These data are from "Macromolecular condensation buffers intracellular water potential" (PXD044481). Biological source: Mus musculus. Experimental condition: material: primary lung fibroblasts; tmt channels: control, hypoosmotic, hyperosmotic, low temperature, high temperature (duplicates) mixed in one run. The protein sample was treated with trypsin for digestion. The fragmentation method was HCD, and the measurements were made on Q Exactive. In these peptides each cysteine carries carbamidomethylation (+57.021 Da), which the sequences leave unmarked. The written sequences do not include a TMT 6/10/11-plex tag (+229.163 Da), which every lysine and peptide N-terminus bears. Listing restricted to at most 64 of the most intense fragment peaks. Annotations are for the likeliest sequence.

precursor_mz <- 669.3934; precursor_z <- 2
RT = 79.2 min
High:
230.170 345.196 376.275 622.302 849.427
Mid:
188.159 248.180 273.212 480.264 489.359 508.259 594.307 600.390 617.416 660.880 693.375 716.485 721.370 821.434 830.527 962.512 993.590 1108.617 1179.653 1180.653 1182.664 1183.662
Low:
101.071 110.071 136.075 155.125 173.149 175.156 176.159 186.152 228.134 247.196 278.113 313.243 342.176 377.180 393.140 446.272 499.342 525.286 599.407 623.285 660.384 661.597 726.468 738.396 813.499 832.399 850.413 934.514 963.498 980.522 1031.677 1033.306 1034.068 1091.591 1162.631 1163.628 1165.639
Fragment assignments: Imm-Q (101.071), Imm-Y (136.075), int. VQ (228.134), tag ion (230.170), int. YN (278.113), int. NVQ (342.176), b1 (345.196), y1 (376.275), int. YNV (377.180), a2 (480.264), y2 (489.359), b2 (508.259), a3 (594.307), y3-H2O (599.407), y3-NH3 (600.390), y3 (617.416), b3 (622.302), parent-H2O^2 (660.384), parent-NH3^2 (660.880), a4 (693.375), y4 (716.485), b4 (721.370), y5-NH3 (813.499), a5 (821.434), y5 (830.527), b5-NH3 (832.399), b5 (849.427), a6 (934.514), b6 (962.512), y6 (993.590)
Call: DYNVQIK [firm, 99%]
Calculated monoisotopic mass: 1336.7756 Da | Explained intensity: 74% | Cleavages seen: 6 of 6 | Order not fixed by the main ion series: none